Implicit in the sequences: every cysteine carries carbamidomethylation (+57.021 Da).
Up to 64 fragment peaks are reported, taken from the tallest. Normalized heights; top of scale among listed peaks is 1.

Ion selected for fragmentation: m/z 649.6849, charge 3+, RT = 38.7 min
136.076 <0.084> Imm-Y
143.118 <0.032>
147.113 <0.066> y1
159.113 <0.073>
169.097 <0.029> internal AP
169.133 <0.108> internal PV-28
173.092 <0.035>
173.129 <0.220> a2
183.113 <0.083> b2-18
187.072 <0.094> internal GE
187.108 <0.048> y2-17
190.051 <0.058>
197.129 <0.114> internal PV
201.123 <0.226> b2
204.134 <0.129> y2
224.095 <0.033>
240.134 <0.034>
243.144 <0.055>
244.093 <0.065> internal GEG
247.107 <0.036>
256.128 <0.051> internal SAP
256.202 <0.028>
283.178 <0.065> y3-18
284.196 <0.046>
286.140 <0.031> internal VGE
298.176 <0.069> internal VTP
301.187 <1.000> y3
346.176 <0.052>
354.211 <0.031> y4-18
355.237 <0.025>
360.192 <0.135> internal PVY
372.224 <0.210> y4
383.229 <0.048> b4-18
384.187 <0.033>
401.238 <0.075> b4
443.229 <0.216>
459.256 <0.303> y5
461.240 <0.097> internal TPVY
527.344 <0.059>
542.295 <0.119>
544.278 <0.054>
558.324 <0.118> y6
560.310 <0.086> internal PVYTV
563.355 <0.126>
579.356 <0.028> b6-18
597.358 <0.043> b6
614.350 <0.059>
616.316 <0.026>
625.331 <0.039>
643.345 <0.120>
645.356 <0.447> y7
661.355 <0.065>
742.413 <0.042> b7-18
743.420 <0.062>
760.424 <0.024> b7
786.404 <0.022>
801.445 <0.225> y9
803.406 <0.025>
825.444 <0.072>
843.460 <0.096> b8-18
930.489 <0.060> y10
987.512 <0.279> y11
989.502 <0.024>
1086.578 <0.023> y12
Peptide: VTVTPVYTVGEGVSVSAPGK
Posterior probability: 99%
Other contenders: none in contention
Mods: none
Calculated monoisotopic mass: 1946.0361 Da
Mass error: -1.6 ppm
Cleavages seen: 15 of 19
Organism: Mus musculus
Neutral mass: 1946.033 Da
Residues the ladder does not order: V1-T2, V3-T4, P5-V6, G12-V13

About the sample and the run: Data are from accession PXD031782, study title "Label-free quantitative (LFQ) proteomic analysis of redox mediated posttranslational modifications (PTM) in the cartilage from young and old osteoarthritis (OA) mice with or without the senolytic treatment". The sample analysed here came from Mus musculus. Sample conditions: strain: C57BL/6; material: knee joint cartilage; health: osteoarthritis (anterior cruciate ligament transection). Cleavage enzyme: trypsin. The mass spectrometer was Q Exactive HF.